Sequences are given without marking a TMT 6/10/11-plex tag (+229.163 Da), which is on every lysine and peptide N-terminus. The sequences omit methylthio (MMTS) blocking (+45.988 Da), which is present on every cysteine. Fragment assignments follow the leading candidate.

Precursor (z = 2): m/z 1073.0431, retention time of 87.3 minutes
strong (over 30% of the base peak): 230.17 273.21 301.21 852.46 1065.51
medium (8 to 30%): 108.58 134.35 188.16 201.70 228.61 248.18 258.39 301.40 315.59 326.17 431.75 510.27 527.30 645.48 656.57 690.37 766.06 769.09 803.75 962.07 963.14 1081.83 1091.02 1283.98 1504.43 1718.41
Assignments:
| m/z | ion |
|---|---|
| 1065.51 | y9 |
| 301.21 | b1 +A |
| 527.30 | b3 +PE |
| 852.46 | b6 +LPD |
| 273.21 | a1 |
| 326.17 | int LPD |
| 230.17 | tag ion |
Shortlist:
* APELPDLDMLGPVCPFR: fairly high
Calculated monoisotopic mass: 2144.0671 Da
Backbone bonds with an ion: 4 of 16
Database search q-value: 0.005
Protein: Decorin (DCN, Q28888)
Precursor neutral mass: 2144.072 Da
Order taken from the database: P2-E3, L4-D6, L7-D8, M9-R17

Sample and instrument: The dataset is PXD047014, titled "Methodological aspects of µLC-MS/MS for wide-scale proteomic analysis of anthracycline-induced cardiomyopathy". Taxonomy: Oryctolagus cuniculus. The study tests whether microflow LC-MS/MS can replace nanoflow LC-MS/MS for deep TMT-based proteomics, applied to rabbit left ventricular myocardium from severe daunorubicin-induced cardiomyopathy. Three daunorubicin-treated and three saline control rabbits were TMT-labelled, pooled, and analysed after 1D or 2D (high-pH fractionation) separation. Recorded for this sample: strain: New Zealand White; material: left ventricular myocardium; tmt channels: daunorubicin-treated and saline control, 3 animals each. Proteins were digested with trypsin. The instrument in this experiment was Q Exactive; ions were fragmented by HCD.